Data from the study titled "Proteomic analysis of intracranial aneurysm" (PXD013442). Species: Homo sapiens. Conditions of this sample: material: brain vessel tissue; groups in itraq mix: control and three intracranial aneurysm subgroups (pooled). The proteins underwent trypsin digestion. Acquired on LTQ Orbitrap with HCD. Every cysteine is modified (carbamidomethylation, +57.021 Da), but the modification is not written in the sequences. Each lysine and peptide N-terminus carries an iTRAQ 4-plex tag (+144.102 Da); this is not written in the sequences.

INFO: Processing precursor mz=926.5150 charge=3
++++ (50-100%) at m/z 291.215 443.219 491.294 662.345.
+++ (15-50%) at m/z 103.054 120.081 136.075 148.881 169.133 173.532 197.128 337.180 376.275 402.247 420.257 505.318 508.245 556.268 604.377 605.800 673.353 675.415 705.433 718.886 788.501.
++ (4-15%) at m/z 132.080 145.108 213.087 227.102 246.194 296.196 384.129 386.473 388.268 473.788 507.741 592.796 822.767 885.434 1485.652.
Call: AWRDPDEPVLLEEPVVLALAEK
Probability correct: 0.99
Modified residues: only the fixed ones; Molecular formula: C122[13C]6H205N29[15N]2O37; Precursor error: -0.8 ppm; Share of listed intensity explained: 70%; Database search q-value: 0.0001; Precursor neutral mass: 2776.523 Da
Assignments:
intact tag	145.108
int PV-CO	169.133
int PV	197.128
int DP	213.087
int EP	227.102
y1	291.215
int PVV	296.196
b4 2+	337.180
y2-H2O	402.247
y2	420.257
b6 2+	443.219
y3	491.294
b7 2+	507.741
b7 2+ isotope	508.245
b8 2+	556.268
y4	604.377
b9 2+	605.800
b10 2+	662.345
b4	673.353
y5	675.415
b11 2+	718.886
y6	788.501
b6	885.434